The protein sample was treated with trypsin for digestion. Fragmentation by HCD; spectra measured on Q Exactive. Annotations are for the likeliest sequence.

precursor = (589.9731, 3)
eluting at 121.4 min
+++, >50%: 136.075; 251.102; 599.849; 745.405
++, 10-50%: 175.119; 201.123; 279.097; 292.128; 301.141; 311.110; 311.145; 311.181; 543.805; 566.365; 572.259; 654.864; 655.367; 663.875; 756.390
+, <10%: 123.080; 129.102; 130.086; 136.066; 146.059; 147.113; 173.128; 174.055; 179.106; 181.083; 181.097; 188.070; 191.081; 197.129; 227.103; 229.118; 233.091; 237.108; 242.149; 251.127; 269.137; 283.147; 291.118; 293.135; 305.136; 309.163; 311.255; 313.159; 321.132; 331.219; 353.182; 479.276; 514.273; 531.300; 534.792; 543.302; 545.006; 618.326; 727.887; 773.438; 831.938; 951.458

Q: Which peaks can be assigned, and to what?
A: 175.119 (y1 +R) | 331.219 (y2 +R) | 531.300 (y4 +AE) | 479.276 (y8++) | 543.302 (y9++ +Q) | 599.849 (y10++ +L) | 663.875 (y11++ +Q) | 745.405 (y12++ +Y) | 279.097 (b2 +DY) | 514.273 (y4-NH3) | 756.390 (y6-NH3) | 534.792 (y9-NH3++) | 654.864 (y11-H2O++) | 655.367 (y11-NH3++) | 251.102 (a2) | 242.149 (int QL) | 292.128 (int YQ) | 136.075 (imm Y)

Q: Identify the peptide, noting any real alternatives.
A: DYYQLQAILEAERR (0.99)

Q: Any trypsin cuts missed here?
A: The chain stayed uncut after R13, which makes 1.

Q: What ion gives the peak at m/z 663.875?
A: m/z 663.875 is assigned as y11++, that is, the last 11 residues (QLQAILEAERR), charge 2+.

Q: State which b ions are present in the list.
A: b2.